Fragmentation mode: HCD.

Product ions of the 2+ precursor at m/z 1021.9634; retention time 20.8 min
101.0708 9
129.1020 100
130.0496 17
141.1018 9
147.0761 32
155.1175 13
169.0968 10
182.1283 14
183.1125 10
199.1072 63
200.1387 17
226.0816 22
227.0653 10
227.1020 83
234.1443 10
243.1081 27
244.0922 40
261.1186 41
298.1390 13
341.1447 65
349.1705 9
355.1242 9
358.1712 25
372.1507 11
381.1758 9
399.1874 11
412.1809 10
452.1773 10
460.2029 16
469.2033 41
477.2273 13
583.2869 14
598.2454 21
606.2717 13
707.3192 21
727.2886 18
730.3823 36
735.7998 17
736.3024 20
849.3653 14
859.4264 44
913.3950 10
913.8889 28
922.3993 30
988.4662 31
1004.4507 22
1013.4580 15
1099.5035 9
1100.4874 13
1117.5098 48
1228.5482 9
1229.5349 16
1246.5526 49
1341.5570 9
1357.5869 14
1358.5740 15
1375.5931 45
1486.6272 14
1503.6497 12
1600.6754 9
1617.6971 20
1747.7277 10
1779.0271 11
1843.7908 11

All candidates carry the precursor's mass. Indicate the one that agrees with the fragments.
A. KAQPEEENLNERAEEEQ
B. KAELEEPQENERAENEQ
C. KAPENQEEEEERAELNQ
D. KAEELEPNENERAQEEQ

C: KAPENQEEEEERAELNQ. The b and y ion matches total 5 for A, 5 for B, 13 for C and 5 for D.

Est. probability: 0.98
Matched peaks:
- 147.0761: y1
- 261.1186: y2
- 730.3823: y6
- 859.4264: y7
- 988.4662: y8
- 1117.5098: y9
- 1246.5526: y10
- 1375.5931: y11
- 1503.6497: y12
- 1617.6971: y13
- 1843.7908: y15
- 922.3993: y15++
- 200.1387: b2
- 130.0496: y1-NH3
- 243.1081: y2-H2O
- 244.0922: y2-NH3
- 1099.5035: y9-H2O
- 1100.4874: y9-NH3
- 1228.5482: y10-H2O
- 1229.5349: y10-NH3
- 1357.5869: y11-H2O
- 1358.5740: y11-NH3
- 1486.6272: y12-NH3
- 1600.6754: y13-NH3
- 913.3950: y15-H2O++
- 913.8889: y15-NH3++
- 182.1283: b2-H2O
- 183.1125: b2-NH3
- 1013.4580: precursor-NH3++
- 141.1018: internal AP-CO
- 169.0968: internal AP
- 199.1072: internal PE-CO
- 227.1020: internal PE
- 298.1390: internal APE
- 341.1447: internal PEN
- 372.1507: internal ENQ
- 412.1809: internal APEN
- 469.2033: internal PENQ
- 598.2454: internal PENQE
- 727.2886: internal PENQEE
- 101.0708: imm. Q